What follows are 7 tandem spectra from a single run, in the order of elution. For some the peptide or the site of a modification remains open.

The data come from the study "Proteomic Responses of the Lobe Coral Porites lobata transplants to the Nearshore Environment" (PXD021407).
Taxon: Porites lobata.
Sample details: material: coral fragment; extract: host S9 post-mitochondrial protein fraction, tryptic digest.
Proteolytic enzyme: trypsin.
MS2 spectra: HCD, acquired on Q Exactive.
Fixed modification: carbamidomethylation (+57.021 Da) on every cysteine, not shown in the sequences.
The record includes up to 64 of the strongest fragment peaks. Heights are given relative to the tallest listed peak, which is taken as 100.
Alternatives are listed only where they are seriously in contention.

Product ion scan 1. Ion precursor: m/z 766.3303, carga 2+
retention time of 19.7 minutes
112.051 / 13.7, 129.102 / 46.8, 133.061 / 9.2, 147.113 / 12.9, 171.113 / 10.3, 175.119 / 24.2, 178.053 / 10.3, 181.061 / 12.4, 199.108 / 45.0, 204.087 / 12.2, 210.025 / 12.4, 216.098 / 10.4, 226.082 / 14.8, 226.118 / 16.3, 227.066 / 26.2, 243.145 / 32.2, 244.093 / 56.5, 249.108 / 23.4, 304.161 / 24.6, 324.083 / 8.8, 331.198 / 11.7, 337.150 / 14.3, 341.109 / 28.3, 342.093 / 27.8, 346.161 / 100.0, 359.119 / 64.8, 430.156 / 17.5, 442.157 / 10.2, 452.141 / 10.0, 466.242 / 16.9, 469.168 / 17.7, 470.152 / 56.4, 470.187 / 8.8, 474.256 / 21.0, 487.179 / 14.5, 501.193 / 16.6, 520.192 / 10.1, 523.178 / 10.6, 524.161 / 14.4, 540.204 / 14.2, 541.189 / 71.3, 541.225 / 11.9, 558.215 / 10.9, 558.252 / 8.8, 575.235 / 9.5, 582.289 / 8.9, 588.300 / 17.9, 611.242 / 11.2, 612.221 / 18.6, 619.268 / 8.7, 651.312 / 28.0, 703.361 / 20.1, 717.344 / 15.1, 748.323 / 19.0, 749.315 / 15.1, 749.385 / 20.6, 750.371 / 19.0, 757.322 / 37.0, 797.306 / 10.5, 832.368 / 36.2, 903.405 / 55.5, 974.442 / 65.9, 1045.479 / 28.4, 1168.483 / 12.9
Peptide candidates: {"QDDQAAADENKPTE": "firm, 99%"}
PTMs: none
Error: +1.7 ppm
Bonds covered: 11 of 13
Measured neutral mass: 1530.646 Da
Interpreted peaks: 249.108 -> y2; 346.161 -> y3; 474.256 -> y4; 588.300 -> y5; 717.344 -> y6; 832.368 -> y7; 903.405 -> y8; 974.442 -> y9; 1045.479 -> y10; 244.093 -> b2; 359.119 -> b3; 487.179 -> b4; 558.215 -> b5; 226.082 -> b2-H2O; 227.066 -> b2-NH3; 341.109 -> b3-H2O; 342.093 -> b3-NH3; 469.168 -> b4-H2O; 470.152 -> b4-NH3; 540.204 -> b5-H2O; 541.189 -> b5-NH3; 611.242 -> b6-H2O; 612.221 -> b6-NH3; 797.306 -> b8-H2O; 1168.483 -> b11-H2O; 216.098 -> a2; 757.322 -> precursor-H2O++; 171.113 -> internal PT-CO; 199.108 -> internal PT; 243.145 -> internal NK; 430.156 -> internal DDQA

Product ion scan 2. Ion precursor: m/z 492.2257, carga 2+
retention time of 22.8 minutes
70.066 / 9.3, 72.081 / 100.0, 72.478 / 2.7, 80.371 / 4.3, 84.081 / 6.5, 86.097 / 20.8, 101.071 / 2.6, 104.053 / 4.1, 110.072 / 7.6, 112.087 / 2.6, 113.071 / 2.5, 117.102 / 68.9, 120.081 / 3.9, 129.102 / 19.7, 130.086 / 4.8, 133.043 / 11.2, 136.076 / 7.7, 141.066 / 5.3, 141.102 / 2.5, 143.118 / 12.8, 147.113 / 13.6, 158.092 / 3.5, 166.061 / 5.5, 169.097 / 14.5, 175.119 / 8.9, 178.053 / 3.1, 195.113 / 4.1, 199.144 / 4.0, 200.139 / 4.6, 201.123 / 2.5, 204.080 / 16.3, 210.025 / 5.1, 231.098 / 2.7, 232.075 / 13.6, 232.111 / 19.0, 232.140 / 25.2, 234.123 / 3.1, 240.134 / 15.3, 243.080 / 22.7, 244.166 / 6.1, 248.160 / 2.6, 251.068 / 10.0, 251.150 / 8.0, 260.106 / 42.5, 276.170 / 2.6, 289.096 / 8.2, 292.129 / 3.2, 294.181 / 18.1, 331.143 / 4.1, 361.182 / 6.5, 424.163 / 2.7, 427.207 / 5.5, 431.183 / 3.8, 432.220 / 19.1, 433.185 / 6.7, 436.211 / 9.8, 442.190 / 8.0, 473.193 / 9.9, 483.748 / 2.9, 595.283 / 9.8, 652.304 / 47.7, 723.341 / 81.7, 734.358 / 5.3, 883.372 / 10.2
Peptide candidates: {"VCAGYAEGR picked at isotope +1": "firm, 99%"}
PTMs: only the fixed ones
Bonds covered: 8 of 8
Measured neutral mass: 982.437 Da (M+1 peak)
Interpreted peaks: 175.119 -> y1; 232.140 -> y2; 361.182 -> y3; 432.220 -> y4; 595.283 -> y5; 652.304 -> y6; 723.341 -> y7; 883.372 -> y8; 442.190 -> y8++; 260.106 -> b2; 331.143 -> b3; 158.092 -> y1-NH3; 433.185 -> y8-H2O++; 232.111 -> a2; 204.080 -> internal CA-CO; 232.075 -> internal CA; 289.096 -> internal CAG; 292.129 -> internal AGY; 72.081 -> Imm-V; 112.087 -> Imm-R-NH3; 133.043 -> Imm-C(cam); 136.076 -> Imm-Y

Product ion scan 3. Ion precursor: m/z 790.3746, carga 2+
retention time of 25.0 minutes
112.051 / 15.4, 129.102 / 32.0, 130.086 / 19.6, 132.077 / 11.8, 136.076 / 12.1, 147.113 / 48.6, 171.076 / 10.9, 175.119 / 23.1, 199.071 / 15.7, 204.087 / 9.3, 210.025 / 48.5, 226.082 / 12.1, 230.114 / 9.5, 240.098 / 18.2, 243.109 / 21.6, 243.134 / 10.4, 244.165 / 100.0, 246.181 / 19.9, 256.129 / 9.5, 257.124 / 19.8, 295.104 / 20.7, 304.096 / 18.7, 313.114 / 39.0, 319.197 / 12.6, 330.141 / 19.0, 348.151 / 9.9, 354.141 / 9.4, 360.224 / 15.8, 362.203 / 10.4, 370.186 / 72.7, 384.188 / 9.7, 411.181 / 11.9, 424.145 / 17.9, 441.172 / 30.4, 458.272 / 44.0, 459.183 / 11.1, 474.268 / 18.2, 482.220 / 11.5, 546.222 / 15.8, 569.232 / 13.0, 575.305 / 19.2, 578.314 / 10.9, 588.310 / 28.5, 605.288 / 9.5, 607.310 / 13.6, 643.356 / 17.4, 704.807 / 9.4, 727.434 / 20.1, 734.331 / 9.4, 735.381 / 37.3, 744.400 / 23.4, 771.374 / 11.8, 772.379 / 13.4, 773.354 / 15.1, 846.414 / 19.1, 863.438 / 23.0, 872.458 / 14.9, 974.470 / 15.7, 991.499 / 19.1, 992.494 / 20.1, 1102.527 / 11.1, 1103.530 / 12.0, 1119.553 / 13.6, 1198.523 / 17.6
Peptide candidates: {"ESNQQQQFNNNVK picked at isotope +2": "firm, 99%"}
PTMs: none
Bonds covered: 9 of 12
Measured neutral mass: 1578.735 Da (M+2 peak)
Interpreted peaks: 147.113 -> y1; 246.181 -> y2; 360.224 -> y3; 474.268 -> y4; 588.310 -> y5; 735.381 -> y6; 863.438 -> y7; 991.499 -> y8; 1119.553 -> y9; 459.183 -> b4; 129.102 -> y1-H2O; 130.086 -> y1-NH3; 846.414 -> y7-NH3; 974.470 -> y8-NH3; 1102.527 -> y9-NH3; 199.071 -> b2-H2O; 313.114 -> b3-H2O; 441.172 -> b4-H2O; 569.232 -> b5-H2O; 330.141 -> internal SNQ; 992.494 -> y8 isotope; 1103.530 -> y9-NH3 isotope

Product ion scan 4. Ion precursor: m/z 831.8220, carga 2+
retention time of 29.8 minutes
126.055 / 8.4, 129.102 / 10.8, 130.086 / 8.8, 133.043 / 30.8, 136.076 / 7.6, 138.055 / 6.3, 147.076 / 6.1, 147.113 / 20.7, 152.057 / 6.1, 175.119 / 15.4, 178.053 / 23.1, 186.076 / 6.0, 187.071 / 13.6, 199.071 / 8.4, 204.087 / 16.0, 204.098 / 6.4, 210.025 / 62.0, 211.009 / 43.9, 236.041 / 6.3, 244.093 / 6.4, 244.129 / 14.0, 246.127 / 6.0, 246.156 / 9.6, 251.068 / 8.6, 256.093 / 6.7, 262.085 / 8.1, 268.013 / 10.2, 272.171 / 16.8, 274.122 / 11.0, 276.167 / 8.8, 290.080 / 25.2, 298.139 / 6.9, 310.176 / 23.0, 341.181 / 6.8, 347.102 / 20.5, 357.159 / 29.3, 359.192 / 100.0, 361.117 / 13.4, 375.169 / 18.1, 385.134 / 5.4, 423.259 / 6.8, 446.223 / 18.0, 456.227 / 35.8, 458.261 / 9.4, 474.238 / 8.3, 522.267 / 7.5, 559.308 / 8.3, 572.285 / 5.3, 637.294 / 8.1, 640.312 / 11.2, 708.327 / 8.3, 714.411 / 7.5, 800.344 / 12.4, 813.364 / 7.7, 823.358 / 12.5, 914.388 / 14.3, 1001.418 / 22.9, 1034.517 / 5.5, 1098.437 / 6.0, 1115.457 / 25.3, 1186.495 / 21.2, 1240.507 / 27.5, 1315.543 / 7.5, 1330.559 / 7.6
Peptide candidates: {"GECEANSNCGCIYK picked at isotope +1": "firm, 99%"}
PTMs: only the fixed ones
Bonds covered: 11 of 13
Measured neutral mass: 1661.629 Da (M+1 peak)
Interpreted peaks: 147.113 -> y1; 310.176 -> y2; 423.259 -> y3; 640.312 -> y5; 800.344 -> y6; 914.388 -> y7; 1001.418 -> y8; 1115.457 -> y9; 1186.495 -> y10; 1315.543 -> y11; 187.071 -> b2; 347.102 -> b3; 129.102 -> y1-H2O; 130.086 -> y1-NH3; 1098.437 -> y9-NH3; 361.117 -> internal CEA; 133.043 -> Imm-C(cam); 136.076 -> Imm-Y

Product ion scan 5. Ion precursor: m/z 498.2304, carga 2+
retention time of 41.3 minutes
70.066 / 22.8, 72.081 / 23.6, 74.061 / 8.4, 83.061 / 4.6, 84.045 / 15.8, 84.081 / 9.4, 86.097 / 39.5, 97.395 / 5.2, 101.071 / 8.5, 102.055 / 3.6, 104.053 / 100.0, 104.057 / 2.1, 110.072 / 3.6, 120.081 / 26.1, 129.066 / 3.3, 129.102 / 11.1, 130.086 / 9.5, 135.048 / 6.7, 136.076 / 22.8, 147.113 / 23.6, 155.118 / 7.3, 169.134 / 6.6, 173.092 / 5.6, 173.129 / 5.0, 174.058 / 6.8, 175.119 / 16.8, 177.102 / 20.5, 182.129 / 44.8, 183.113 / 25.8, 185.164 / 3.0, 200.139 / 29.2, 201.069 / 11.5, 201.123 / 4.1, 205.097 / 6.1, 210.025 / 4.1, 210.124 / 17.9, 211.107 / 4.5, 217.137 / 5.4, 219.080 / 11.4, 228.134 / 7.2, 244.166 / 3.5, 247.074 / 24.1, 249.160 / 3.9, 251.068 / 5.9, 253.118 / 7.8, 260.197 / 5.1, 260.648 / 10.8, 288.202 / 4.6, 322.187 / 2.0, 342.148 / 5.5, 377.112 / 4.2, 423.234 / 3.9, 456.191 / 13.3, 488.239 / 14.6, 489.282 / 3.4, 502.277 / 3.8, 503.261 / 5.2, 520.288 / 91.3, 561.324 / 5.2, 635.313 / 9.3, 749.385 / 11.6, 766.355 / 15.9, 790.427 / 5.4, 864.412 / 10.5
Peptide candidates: {"MDSECLLK": "tentative, 50%"}
Measured neutral mass: 994.446 Da
Interpreted peaks: 147.113 -> y1; 260.197 -> y2; 749.385 -> y6; 864.412 -> y7; 247.074 -> b2; 129.102 -> y1-H2O; 130.086 -> y1-NH3; 219.080 -> a2; 377.112 -> internal SEC; 84.045 -> Imm-E-H2O; 84.081 -> Imm-K-NH3; 86.097 -> Imm-L/I; 102.055 -> Imm-E; 104.053 -> Imm-M

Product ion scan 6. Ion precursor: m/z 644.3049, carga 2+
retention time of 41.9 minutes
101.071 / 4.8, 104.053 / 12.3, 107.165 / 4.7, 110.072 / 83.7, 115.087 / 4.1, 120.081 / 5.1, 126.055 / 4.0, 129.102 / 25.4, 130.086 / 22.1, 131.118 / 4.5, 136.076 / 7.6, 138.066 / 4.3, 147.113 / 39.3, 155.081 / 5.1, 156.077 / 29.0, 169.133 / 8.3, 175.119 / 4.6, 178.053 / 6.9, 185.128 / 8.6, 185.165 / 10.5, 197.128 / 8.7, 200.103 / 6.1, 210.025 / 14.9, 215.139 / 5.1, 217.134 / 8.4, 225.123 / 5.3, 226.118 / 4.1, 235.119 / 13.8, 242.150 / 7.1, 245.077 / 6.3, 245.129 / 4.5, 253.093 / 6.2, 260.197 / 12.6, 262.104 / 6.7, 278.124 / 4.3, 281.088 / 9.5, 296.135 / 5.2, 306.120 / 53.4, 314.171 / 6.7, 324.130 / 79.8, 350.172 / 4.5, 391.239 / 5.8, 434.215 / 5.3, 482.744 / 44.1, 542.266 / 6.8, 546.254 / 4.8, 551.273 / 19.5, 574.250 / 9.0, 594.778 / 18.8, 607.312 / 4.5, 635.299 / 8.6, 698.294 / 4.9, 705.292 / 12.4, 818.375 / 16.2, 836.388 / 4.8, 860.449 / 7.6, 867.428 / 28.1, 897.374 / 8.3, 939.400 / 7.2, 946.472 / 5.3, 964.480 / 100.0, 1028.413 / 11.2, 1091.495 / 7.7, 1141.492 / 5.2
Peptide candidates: {"ADHPPYSEMIK": "firm, 99%"}
PTMs: none
Error: -1.0 ppm
Bonds covered: 7 of 10
Measured neutral mass: 1286.595 Da
Interpreted peaks: 147.113 -> y1; 260.197 -> y2; 391.239 -> y3; 607.312 -> y5; 867.428 -> y7; 434.215 -> y7++; 964.480 -> y8; 482.744 -> y8++; 551.273 -> y9++; 324.130 -> b3; 897.374 -> b8; 1028.413 -> b9; 1141.492 -> b10; 129.102 -> y1-H2O; 130.086 -> y1-NH3; 946.472 -> y8-H2O; 542.266 -> y9-H2O++; 306.120 -> b3-H2O; 296.135 -> a3; 635.299 -> precursor-H2O++; 235.119 -> internal HP; 253.093 -> internal DH; 574.250 -> internal PPYSE; 705.292 -> internal PPYSEM; 104.053 -> Imm-M; 110.072 -> Imm-H; 136.076 -> Imm-Y

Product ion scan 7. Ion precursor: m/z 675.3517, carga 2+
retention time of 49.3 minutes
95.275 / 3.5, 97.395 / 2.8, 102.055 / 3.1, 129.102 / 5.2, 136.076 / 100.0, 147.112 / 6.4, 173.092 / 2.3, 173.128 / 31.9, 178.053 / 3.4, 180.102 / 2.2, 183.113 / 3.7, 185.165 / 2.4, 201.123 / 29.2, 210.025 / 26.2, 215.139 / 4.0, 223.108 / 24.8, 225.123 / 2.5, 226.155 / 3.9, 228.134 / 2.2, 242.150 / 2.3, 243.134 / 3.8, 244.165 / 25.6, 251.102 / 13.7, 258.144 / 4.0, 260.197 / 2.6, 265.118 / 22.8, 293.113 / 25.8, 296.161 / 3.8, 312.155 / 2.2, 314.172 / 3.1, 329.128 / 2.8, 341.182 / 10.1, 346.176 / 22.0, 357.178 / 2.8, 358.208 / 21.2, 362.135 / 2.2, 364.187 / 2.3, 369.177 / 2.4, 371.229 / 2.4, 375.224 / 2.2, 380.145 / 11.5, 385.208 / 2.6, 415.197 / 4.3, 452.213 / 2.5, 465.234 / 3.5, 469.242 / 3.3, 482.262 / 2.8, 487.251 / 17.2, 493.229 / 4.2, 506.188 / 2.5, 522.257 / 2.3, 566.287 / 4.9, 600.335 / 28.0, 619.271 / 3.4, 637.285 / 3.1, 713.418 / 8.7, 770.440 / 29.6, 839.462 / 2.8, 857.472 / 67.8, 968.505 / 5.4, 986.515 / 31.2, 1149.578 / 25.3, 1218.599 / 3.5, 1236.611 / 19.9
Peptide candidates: {"ISYESGILENPK": "firm, 99%"}
PTMs: none
Error: +1.0 ppm
Bonds covered: 11 of 11
Measured neutral mass: 1348.689 Da
Interpreted peaks: 147.112 -> y1; 244.165 -> y2; 358.208 -> y3; 487.251 -> y4; 600.335 -> y5; 713.418 -> y6; 770.440 -> y7; 857.472 -> y8; 986.515 -> y9; 1149.578 -> y10; 1236.611 -> y11; 201.123 -> b2; 364.187 -> b3; 493.229 -> b4; 637.285 -> b6; 129.102 -> y1-H2O; 226.155 -> y2-H2O; 341.182 -> y3-NH3; 469.242 -> y4-H2O; 839.462 -> y8-H2O; 968.505 -> y9-H2O; 566.287 -> y10-H2O++; 1218.599 -> y11-H2O; 183.113 -> b2-H2O; 346.176 -> b3-H2O; 619.271 -> b6-H2O; 173.128 -> a2; 465.234 -> a4; 215.139 -> internal LE-CO; 223.108 -> internal SY-CO; 225.123 -> internal LE-H2O; 243.134 -> internal LE; 251.102 -> internal SY; 258.144 -> internal SGI; 265.118 -> internal YE-CO; 293.113 -> internal YE; 357.178 -> internal LEN; 362.135 -> internal SYE-H2O; 371.229 -> internal SGIL; 380.145 -> internal SYE; 102.055 -> Imm-E; 136.076 -> Imm-Y